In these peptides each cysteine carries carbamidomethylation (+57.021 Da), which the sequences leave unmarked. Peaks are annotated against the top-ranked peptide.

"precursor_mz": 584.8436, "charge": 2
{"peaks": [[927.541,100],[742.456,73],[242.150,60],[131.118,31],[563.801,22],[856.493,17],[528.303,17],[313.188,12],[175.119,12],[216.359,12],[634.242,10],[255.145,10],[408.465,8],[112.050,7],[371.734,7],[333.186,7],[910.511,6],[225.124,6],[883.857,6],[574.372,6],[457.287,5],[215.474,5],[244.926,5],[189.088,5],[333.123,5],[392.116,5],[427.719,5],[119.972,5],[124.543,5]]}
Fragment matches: 175.119 is y1, 333.186 is y3, 574.372 is y5, 742.456 is y7, 371.734 is y7^2+, 856.493 is y8, 927.541 is y9, 528.303 is y10^2+, 242.150 is b2, 313.188 is b3, 910.511 is y9-NH3, 225.124 is b2-NH3
Interpretation: LQANPAKIASR [99%]
PTMs: none | Error: +0.2 ppm | Matched intensity: 68% | Cleavages seen: 7 of 10 | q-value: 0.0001 | Protein: Transketolase 1 (tktA, P27302) | Order not fixed by the main ion series: P5-A6, K7-I8, A9-S10

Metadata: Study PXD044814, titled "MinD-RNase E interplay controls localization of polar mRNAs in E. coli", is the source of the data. Sample source (organism): Escherichia coli. Conditions of this sample: strain: chi1488 (minicell-producing); material: minicells (cell poles); extract: anti-GFP pull-down of MS2-GFP-bound RNA, on-bead tryptic digest. The digest was prepared with trypsin. Acquisition was done on Q Exactive Plus. Charge deconvolution was applied to those fragments whose charge was readable.